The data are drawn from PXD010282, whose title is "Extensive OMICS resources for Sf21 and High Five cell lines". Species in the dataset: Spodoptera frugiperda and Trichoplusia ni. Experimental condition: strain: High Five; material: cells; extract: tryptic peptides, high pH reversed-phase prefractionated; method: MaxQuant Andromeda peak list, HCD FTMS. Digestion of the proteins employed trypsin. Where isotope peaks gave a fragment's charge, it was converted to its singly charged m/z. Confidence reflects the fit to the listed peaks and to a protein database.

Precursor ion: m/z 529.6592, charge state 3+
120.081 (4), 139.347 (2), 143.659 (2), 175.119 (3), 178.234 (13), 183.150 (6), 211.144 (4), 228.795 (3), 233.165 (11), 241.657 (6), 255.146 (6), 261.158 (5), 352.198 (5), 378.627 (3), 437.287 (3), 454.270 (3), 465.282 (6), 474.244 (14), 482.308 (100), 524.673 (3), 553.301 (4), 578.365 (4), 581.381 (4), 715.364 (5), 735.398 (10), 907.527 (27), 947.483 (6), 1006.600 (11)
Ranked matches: {"ITHILTIDVVPLPR": "very strong, 99%"}
Mods: none | Elemental formula: C74H127N19O19 | Intensity explained: 69% | Bonds covered: 7 of 13 | Residues the ladder does not order: I1-H3, T6-D8, P11-P13
Assignments:
| m/z | ion |
|---|---|
| 175.12 | y1 |
| 183.15 | internal PL-CO |
| 211.14 | internal PL |
| 241.66 | y4²⁺ |
| 255.15 | y2-NH3 |
| 352.20 | b3 |
| 437.29 | a4 |
| 454.27 | b8²⁺ |
| 465.28 | b4 |
| 482.31 | y4 |
| 578.37 | b5 |
| 581.38 | y5 |
| 907.53 | b8 |
| 1006.60 | b9 |